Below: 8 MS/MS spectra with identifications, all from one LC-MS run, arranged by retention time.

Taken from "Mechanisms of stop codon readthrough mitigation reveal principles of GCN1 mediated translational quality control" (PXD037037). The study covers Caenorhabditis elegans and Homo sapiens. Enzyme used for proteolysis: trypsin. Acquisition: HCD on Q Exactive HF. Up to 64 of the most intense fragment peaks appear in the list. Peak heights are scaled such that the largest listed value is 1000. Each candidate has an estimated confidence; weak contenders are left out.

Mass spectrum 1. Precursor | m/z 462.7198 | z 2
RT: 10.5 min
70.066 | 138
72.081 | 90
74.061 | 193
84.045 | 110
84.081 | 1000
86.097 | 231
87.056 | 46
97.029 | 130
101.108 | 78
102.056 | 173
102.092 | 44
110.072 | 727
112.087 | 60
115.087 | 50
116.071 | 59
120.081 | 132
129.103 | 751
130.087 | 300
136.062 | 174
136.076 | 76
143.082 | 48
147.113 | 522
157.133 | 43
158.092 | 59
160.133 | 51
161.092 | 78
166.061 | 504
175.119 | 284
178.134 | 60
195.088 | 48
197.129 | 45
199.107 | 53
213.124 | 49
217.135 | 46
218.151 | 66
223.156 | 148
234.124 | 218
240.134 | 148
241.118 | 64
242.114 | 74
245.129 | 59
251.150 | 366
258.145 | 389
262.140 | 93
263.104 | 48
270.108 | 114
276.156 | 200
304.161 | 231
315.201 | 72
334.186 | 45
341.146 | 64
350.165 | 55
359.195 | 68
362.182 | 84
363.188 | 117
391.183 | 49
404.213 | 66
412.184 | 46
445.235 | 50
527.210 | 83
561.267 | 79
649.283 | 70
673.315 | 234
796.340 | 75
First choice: KEEFDEK, secure
Modified residues: none
Molecular formula: C40H61N9O16
Observed mass: 923.425 Da
Stretches of unproven order: E3-F4
Annotated peaks:
imm. E-H2O	84.045
imm. K-NH3	84.081
a1	101.108
imm. E	102.056
imm. F	120.081
y1-H2O	129.103
y1-NH3	130.087
y1	147.113
b2-H2O	240.134
b2-NH3	241.118
b2	258.145
y2	276.156
a3	359.195
y3	391.183
b5	649.283
y6	796.340

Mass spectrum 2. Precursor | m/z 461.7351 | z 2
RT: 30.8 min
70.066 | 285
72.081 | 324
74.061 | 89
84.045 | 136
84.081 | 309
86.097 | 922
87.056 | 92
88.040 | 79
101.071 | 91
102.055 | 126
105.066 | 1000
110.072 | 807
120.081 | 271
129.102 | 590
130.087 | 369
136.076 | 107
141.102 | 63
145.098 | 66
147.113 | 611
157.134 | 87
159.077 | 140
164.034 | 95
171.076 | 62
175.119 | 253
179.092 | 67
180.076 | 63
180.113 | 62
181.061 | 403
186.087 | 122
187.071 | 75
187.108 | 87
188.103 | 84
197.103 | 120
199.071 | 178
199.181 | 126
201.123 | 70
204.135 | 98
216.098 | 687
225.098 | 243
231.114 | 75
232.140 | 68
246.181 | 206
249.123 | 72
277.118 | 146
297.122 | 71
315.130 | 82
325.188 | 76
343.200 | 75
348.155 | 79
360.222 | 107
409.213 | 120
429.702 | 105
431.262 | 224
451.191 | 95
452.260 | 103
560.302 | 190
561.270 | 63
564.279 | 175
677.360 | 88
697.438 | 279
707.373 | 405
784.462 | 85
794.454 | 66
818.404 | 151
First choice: SQFEANVK, secure
Modified residues: none
Molecular formula: C40H63N11O14
Observed mass: 921.456 Da
Stretches of unproven order: S1-Q2
Annotated peaks:
imm. V	72.081
imm. E-H2O	84.045
imm. K-NH3	84.081
imm. N	87.056
imm. Q	101.071
imm. E	102.055
imm. F	120.081
y1-H2O	129.102
y1-NH3	130.087
y1	147.113
a2	188.103
b2-NH3	199.071
b2	216.098
y2	246.181
int(EAN-H2O)	297.122
int(EAN)	315.130
y3-NH3	343.200
int(FEA)	348.155
y3	360.222
y7-H2O++	409.213
y4	431.262
y5	560.302
y6	707.373
y7-NH3	818.404

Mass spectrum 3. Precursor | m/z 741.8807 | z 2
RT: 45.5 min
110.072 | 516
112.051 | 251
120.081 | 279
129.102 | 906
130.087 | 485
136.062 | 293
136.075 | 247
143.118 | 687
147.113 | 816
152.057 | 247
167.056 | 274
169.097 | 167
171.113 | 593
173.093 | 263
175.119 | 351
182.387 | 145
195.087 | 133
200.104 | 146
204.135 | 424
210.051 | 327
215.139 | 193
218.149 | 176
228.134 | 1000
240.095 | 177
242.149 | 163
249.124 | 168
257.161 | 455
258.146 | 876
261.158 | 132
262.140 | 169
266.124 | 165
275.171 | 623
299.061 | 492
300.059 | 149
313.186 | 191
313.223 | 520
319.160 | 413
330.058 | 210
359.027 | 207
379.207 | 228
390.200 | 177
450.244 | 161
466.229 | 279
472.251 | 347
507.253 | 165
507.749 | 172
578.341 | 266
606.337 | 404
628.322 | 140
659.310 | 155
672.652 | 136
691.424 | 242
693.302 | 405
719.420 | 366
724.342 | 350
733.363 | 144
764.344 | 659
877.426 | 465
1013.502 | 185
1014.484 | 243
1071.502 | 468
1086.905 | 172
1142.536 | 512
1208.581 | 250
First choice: VAGIAGHIASTDDQK, secure
Modified residues: none
Molecular formula: C62H103N19O23
Observed mass: 1481.747 Da
Stretches of unproven order: V1-A2, S10-D12
Annotated peaks:
imm. H	110.072
y1-H2O	129.102
y1-NH3	130.087
a2	143.118
y1	147.113
b2	171.113
int(GH)	195.087
b3	228.134
int(AGI)	242.149
y2-H2O	257.161
y2-NH3	258.146
int(AGH)	266.124
y2	275.171
int(AGIA)	313.186
int(IAGH)	379.207
y3	390.200
y9++	507.749
a7	578.341
b7	606.337
y12++	628.322
a8	691.424
y6	693.302
b8	719.420
parent-NH3++	733.363
y7	764.344
y8	877.426
y9	1014.484
y10	1071.502
y11	1142.536
b13	1208.581

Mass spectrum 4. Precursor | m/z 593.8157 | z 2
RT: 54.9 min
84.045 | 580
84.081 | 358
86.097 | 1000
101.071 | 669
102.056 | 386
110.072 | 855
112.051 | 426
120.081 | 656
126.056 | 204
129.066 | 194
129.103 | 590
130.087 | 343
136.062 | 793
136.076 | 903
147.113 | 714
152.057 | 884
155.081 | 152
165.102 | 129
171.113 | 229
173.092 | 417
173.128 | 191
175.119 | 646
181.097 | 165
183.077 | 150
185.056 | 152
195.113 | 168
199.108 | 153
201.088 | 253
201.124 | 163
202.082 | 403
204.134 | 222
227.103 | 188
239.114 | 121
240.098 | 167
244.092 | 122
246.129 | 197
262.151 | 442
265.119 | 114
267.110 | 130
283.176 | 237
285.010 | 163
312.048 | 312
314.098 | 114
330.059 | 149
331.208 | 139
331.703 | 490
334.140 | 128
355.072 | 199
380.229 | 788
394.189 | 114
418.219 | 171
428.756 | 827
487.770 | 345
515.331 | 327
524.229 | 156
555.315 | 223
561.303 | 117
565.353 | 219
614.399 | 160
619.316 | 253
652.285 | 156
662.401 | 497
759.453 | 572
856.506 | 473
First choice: SNEPPPPPVPR, secure
Modified residues: none
Molecular formula: C53H83N15O16
Observed mass: 1185.617 Da
Stretches of unproven order: S1-N2, P7-P10
Annotated peaks:
imm. E-H2O	84.045
imm. E	102.056
y1	175.119
b2-NH3	185.056
b2	202.082
y5++	283.176
b3-NH3	314.098
y6++	331.703
y7++	380.229
y8++	428.756
y6	662.401
y7	759.453
y8	856.506

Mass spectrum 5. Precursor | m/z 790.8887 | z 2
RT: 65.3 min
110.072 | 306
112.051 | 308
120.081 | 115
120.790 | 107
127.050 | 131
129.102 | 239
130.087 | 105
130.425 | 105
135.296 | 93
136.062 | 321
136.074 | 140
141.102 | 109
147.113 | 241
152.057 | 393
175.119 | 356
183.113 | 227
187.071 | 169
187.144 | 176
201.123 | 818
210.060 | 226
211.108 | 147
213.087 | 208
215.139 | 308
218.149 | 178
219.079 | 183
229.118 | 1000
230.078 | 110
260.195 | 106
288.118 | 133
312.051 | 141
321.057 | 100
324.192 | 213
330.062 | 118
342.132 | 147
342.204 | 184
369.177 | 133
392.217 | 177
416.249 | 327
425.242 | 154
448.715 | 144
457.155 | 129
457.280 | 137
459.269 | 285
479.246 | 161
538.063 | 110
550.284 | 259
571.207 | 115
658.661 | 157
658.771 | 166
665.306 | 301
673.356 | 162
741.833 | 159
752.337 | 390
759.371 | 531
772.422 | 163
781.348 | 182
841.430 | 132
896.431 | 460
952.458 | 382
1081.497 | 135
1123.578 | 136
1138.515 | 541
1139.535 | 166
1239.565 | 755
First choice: EVITGESLSDASSSAK, secure
Modified residues: none
Molecular formula: C64H109N17O29
Observed mass: 1579.763 Da
Stretches of unproven order: E1-V2, S7-L8
Annotated peaks:
y1-H2O	129.102
y1-NH3	130.087
y1	147.113
int(GE)	187.071
int(IT-CO)	187.144
a2	201.123
b2-H2O	211.108
int(IT)	215.139
y2	218.149
b2	229.118
int(TGE)	288.118
b3-H2O	324.192
b3	342.204
y4	392.217
b4-H2O	425.242
y5	479.246
y6	550.284
y7	665.306
y8	752.337
y10	952.458
y11	1081.497
y12	1138.515
y13	1239.565

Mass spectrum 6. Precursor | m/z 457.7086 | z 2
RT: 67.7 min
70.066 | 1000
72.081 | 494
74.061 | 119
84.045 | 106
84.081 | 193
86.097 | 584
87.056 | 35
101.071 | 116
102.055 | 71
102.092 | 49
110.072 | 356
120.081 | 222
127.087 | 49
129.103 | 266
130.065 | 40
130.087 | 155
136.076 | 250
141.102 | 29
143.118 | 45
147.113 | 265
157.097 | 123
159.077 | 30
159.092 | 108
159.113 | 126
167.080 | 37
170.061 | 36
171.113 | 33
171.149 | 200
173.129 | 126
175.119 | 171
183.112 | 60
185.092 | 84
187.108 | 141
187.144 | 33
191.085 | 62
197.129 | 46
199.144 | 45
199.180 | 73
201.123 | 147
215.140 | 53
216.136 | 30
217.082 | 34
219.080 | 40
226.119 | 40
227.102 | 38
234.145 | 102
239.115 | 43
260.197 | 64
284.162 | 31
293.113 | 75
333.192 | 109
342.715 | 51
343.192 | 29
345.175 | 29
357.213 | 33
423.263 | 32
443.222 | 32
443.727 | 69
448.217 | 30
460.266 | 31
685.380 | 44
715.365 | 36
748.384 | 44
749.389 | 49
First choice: M[Oxidation]ATFDWK, probable
Modified residues: oxidation on M1
Molecular formula: C42H59N9O12S
Observed mass: 913.403 Da
Stretches of unproven order: M1-A2, T3-F4
Annotated peaks:
imm. T	74.061
imm. K-NH3	84.081
imm. F	120.081
y1-H2O	129.103
y1-NH3	130.087
y1	147.113
imm. W	159.092
a2	191.085
b2	219.080
y2	333.192
y3	448.217

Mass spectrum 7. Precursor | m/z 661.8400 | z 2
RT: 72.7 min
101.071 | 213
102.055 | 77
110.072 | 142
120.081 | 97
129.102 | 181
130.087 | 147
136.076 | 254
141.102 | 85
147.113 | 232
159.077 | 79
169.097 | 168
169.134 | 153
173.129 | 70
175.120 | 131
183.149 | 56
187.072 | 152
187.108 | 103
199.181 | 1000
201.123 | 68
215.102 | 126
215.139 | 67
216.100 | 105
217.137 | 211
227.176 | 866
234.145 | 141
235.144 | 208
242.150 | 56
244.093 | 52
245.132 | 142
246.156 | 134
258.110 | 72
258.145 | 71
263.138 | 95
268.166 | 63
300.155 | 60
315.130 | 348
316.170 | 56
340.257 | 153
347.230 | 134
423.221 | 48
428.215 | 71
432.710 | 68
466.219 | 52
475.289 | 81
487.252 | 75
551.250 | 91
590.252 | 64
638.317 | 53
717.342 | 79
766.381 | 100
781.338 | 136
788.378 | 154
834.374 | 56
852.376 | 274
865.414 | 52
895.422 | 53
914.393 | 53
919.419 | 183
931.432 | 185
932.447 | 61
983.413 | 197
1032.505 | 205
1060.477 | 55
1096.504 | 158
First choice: IIIMATEM[Oxidation]QEK, secure
Modified residues: oxidation on M8
Molecular formula: C56H99N13O19S2
Observed mass: 1321.665 Da
Stretches of unproven order: T6-E7, M8-E10
Annotated peaks:
imm. Q	101.071
imm. E	102.055
y1-H2O	129.102
y1-NH3	130.087
y1	147.113
a2	199.181
b2	227.176
y2-H2O	258.145
int(IMA)	316.170
b3	340.257
y4-CH4SO	487.252
y4	551.250
y6-CH4SO	717.342
y6	781.338
y7-CH4SO	788.378
y7-H2O	834.374
y7	852.376
y8-CH4SO	919.419
y8	983.413
y9-CH4SO	1032.505
y9	1096.504

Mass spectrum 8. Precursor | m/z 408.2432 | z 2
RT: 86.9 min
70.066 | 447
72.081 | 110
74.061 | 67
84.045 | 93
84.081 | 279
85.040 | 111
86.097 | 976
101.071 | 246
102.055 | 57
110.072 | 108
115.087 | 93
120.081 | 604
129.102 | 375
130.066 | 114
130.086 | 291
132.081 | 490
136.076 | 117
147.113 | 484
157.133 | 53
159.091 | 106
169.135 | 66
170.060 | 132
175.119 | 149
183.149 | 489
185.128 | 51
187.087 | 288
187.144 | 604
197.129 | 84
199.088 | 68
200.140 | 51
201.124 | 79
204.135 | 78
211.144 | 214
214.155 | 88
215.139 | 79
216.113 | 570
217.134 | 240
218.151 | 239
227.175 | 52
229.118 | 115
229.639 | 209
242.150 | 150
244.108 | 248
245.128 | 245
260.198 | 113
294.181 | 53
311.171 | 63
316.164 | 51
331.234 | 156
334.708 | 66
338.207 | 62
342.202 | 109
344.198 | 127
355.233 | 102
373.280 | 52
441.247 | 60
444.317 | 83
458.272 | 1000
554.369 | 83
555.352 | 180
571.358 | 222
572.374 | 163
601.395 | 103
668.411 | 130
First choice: FPLPVSR, probable
Modified residues: none
Molecular formula: C39H62N10O9
Observed mass: 814.472 Da
Stretches of unproven order: P4-S6
Annotated peaks:
imm. P	70.066
imm. V	72.081
imm. L/I	86.097
imm. F	120.081
y1	175.119
a2	217.134
y4++	229.639
b2	245.128
y6++	334.708
y3-NH3	344.198
y4-NH3	441.247
y4	458.272
y5	571.358
y6	668.411